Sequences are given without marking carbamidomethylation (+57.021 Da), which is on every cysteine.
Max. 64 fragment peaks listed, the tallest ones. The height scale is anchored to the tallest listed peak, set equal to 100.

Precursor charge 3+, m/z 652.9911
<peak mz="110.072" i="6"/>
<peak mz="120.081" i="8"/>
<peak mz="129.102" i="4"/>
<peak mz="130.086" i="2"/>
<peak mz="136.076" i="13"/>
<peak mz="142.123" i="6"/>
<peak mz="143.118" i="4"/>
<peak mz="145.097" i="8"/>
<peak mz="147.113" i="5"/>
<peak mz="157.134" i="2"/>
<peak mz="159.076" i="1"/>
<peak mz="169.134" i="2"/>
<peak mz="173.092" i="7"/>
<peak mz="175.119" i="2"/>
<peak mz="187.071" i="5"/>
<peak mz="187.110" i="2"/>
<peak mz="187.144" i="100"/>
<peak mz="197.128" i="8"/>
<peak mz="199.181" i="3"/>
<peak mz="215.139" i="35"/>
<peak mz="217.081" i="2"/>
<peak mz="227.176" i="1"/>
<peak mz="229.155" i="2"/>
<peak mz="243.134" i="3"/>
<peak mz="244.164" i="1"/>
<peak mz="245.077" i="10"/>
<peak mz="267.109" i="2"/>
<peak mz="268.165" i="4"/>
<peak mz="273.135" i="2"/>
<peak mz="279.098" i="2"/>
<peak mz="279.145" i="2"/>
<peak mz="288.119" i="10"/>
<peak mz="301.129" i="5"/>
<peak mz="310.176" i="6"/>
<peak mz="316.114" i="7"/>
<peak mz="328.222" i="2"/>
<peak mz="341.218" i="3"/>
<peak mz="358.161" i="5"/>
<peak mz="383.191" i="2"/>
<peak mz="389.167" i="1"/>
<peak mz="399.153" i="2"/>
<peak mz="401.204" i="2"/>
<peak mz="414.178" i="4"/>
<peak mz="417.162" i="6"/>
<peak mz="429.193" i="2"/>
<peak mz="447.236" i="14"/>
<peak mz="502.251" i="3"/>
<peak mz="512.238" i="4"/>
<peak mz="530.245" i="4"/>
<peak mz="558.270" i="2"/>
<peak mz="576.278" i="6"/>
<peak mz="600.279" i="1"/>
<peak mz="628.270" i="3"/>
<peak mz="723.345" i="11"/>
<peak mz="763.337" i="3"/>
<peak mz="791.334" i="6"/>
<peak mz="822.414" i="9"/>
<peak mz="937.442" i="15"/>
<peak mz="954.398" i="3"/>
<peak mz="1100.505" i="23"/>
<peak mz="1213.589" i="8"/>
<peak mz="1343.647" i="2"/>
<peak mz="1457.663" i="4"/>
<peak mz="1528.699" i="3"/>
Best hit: TLITADELYDVFEHYK
Probability correct: 99%
Could also be: none close
PTMs: none; Formula: C91H133N19O29; Theoretical neutral mass: 1955.9517 Da; Precursor error: -0.1 ppm; Explained intensity: 85%; Backbone bonds with an ion: 13 of 15; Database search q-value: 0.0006; Measured neutral mass: 1955.951 Da
Peak labels: 147.113 y1, 310.176 y2, 447.236 y3, 576.278 y4, 723.345 y5, 822.414 y6, 937.442 y7, 1100.505 y8, 1213.589 y9, 1457.663 y11, 1528.699 y12, 215.139 b2, 328.222 b3, 129.102 y1-H2O, 130.086 y1-NH3, 558.270 y4-H2O, 197.128 b2-H2O, 187.144 a2, 145.097 internal TA-CO, 159.076 internal AD-CO, 173.092 internal TA, 187.071 internal AD, 199.181 internal LI-CO, 217.081 internal DE-CO, 227.176 internal LI, 243.134 internal EL, 245.077 internal DE, 267.109 internal EH, 273.135 internal HY-CO, 279.098 internal YD, 288.119 internal TAD, 301.129 internal HY, 316.114 internal ADE, 358.161 internal DEL, 401.204 internal ITAD, 414.178 internal FEH, 417.162 internal TADE, 110.072 Imm-H, 120.081 Imm-F, 136.076 Imm-Y

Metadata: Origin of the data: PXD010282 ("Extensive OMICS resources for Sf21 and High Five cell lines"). The study's record names Spodoptera frugiperda and Trichoplusia ni. Recorded for this sample: strain: Sf21; material: cells; extract: tryptic peptides, high pH reversed-phase prefractionated; method: MaxQuant Andromeda peak list, HCD FTMS. Digestion was done with trypsin. Charge deconvolution was applied to those fragments whose charge was readable.